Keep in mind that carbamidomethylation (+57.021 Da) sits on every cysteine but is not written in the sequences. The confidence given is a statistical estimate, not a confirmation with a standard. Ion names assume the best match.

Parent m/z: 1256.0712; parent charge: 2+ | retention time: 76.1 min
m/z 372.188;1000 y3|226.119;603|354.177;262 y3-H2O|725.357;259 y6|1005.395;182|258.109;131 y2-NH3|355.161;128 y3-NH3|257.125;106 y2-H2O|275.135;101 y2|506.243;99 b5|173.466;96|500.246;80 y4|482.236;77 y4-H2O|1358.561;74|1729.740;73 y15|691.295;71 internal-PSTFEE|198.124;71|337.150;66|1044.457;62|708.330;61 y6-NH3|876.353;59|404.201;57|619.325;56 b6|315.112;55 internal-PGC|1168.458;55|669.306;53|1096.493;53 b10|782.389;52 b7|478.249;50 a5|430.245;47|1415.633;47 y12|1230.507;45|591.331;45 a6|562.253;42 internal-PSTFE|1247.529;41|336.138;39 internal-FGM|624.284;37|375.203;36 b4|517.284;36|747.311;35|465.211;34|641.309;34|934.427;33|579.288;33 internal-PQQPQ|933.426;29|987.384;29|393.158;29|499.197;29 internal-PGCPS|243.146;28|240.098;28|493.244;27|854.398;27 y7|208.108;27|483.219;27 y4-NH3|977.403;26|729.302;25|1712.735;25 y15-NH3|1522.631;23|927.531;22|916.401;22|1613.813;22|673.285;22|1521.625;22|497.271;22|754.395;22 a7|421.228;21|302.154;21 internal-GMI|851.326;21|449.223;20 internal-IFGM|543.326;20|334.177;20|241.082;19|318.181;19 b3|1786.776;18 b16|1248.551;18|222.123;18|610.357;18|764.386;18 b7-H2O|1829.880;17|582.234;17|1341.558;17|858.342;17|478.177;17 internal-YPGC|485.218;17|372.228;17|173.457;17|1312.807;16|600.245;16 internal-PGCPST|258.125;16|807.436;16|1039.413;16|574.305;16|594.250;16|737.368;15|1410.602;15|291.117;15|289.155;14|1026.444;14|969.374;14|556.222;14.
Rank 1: GIFGMIYPGCPSTFEEPQQPQQ
Match confidence: 99%
Alternatives: n/a
Modified residues: only the fixed ones
Monoisotopic mass: 2510.1246 Da
Bonds covered: 11 of 21
Precursor neutral mass: 2510.128 Da
Termini: one end was not made by the enzyme
Order not fixed by the main ion series: G1-F3, P8-C10, P11-E15, P17-Q18

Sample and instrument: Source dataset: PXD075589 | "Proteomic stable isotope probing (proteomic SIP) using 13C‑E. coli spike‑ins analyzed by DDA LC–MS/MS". Sample conditions: organism: mouse gut microbiome with Escherichia coli spike-in; material: feces peptides spiked with E. coli peptides; treatment: 13C-labeled E. coli peptide spike-in; dose: 2 atom% 13C. The proteins had been digested by trypsin. Fragment spectra were generated by HCD and measured on Orbitrap Fusion.